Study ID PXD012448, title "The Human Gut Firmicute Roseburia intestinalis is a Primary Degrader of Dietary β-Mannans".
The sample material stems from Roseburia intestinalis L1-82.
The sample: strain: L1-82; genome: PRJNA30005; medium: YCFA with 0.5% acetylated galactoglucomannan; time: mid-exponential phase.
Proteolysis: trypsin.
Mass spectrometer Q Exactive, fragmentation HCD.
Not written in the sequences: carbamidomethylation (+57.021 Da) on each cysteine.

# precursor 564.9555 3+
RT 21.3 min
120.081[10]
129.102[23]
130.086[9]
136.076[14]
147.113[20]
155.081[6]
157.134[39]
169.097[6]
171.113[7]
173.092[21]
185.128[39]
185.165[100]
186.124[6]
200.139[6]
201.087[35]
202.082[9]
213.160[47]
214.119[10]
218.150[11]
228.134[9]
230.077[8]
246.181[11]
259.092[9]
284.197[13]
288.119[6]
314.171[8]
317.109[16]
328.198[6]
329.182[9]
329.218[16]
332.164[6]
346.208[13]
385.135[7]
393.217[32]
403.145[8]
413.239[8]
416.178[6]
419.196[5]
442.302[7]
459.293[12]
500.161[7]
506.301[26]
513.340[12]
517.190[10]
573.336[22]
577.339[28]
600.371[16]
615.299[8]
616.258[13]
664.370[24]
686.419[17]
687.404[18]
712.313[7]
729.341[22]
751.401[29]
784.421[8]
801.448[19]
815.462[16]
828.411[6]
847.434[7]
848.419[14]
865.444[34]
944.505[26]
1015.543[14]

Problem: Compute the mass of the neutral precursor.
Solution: Neutral mass = 3 × (m/z − 1.00728) = 1691.845 Da.

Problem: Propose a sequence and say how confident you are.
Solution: IVAESDNVNSSAIM[+15.9949]VK [near certain, 99%]

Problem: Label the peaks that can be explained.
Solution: {"129.102": "y1-H2O", "130.086": "y1-NH3", "147.113": "y1", "157.134": "int(AI-CO)", "171.113": "int(VA)", "173.092": "int(AE-CO)", "185.128": "int(AI)", "185.165": "a2", "186.124": "int(NV-CO)", "201.087": "int(AE)", "202.082": "int(NS)", "213.160": "b2", "214.119": "int(NV)", "230.077": "int(DN)", "246.181": "y2", "284.197": "b3", "288.119": "int(AES)", "317.109": "int(SDN)", "329.218": "y3-CH4SO", "332.164": "int(AIM[+15.9949])", "393.217": "y3", "403.145": "int(AESD)", "413.239": "b4", "416.178": "int(SDNV)", "419.196": "int(SAIM[+15.9949])", "442.302": "y4-CH4SO", "506.301": "y4", "513.340": "y5-CH4SO", "577.339": "y5", "600.371": "y6-CH4SO", "615.299": "b6", "664.370": "y6", "687.404": "y7-CH4SO", "712.313": "b7-NH3", "729.341": "b7", "751.401": "y7", "801.448": "y8-CH4SO", "828.411": "b8", "847.434": "y8-H2O", "848.419": "y8-NH3", "865.444": "y8"}